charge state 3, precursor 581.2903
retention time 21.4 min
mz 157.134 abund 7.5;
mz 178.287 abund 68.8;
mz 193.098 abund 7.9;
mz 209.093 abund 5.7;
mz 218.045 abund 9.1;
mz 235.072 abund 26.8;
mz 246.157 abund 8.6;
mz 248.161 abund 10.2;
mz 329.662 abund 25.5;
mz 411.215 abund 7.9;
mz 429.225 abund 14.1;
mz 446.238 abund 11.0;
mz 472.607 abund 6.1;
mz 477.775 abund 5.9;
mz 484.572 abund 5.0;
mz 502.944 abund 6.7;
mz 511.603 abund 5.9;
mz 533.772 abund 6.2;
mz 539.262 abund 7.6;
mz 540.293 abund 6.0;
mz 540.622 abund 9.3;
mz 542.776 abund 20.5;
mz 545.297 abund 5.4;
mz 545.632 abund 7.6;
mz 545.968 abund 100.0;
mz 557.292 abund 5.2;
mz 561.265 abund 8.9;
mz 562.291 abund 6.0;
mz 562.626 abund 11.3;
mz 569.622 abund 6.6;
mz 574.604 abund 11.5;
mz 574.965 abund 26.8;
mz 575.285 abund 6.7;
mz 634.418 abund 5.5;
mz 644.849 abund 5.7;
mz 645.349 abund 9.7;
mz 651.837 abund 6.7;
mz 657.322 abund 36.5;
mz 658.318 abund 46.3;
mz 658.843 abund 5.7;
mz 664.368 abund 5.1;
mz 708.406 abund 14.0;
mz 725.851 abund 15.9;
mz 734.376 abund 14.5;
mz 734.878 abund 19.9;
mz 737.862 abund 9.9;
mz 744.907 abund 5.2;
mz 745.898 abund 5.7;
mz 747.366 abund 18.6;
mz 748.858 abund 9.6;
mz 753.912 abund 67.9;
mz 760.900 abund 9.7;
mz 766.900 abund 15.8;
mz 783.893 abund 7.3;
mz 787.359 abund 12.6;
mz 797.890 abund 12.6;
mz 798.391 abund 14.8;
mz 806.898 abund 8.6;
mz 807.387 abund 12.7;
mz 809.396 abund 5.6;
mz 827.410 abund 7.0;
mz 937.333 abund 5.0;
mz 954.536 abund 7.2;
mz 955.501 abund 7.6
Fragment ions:
246.157 → y2 +AR
446.238 → y4 +AE
561.265 → y5 +D
658.318 → y6 +P
329.662 → y6++
787.359 → y7 +E
657.322 → y12++
725.851 → y13++ +H
807.387 → y14++ +Y
429.225 → b3 +KYH
827.410 → b7
955.501 → b8 +K
542.776 → b9++ +E
748.858 → b13++
411.215 → b3-H2O
809.396 → b7-H2O
533.772 → b9-H2O++
575.285 → p-H2O+++
Possible identities:
1. KYHPDVSKEPDAEAR	high, 99%
Modified residues: none; Precursor error: +3.4 ppm; Bonds covered: 9 of 14; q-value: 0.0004; Source protein: Curved DNA-binding protein (cbpA, Q7AFV7); Organism: Escherichia coli; Order not shown by the fragments: P4-S7, A12-E13, A14-R15

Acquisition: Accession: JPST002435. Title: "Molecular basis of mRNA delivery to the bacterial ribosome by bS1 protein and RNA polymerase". The sample material stems from Escherichia coli. Experimental condition: fraction: peptide SEC fraction 11. Cleaved with trypsin. Data were collected with HCD fragmentation on Orbitrap Fusion Lumos.